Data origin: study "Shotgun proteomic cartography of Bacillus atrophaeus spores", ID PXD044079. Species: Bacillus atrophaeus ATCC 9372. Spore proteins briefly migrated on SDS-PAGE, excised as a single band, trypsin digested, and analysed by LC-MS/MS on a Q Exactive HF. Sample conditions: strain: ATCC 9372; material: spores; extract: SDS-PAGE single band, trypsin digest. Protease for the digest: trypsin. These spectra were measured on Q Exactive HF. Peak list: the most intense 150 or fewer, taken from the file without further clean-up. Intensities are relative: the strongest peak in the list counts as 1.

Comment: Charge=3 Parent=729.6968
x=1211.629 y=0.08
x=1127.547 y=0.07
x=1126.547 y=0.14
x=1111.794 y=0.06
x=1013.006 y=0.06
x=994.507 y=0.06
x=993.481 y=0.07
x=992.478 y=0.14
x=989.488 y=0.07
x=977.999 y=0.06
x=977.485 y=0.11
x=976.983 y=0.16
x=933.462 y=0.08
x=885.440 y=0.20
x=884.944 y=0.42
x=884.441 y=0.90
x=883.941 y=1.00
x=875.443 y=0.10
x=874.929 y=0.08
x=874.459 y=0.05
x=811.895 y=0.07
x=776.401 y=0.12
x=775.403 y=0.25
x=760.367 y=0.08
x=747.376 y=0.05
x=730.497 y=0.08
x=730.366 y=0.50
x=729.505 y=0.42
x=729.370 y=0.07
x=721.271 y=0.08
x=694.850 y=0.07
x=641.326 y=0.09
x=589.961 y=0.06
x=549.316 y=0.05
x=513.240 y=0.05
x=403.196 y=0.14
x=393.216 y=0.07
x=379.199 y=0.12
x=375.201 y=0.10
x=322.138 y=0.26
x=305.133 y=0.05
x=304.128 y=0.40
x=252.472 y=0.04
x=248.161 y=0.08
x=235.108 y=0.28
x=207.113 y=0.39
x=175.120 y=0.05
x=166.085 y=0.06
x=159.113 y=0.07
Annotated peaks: 248.161 y(2), 379.199 y(3), 549.316 y(5), 775.403 y(7), 874.459 y(8), 989.488 y(9), 1126.547 y(10), 883.941 y(16)^2, 933.462 y(17)^2, 976.983 y(18)^2, 235.108 b(2), 322.138 b(3), 874.929 y(16)-H2O^2, 875.443 y(16)-NH3^2, 304.128 b(3)-H2O, 403.196 b(4)-H2O, 207.113 a(2), 641.326 internal PSEQAK, 305.133 b(3)-H2O iso1, 776.401 y(7) iso1, 884.441 y(16)^2 iso1, 884.944 y(16)^2 iso2, 885.440 y(16)^2 iso3, 977.485 y(18)^2 iso1, 1127.547 y(10) iso1
Suggested sequence: YASVPSEQAKHDVPEGIMTK
Est. probability: 0.99
Mods: none
Mass error: +0.4 ppm
Explained intensity: 70%
Bonds covered: 10 of 19
Source protein: Acetyl-coenzyme A carboxylase carboxyl transferase subunit beta (accD, A0ABM5LZR9)
Protein's organism: Bacillus atrophaeus
Measured neutral mass: 2186.069 Da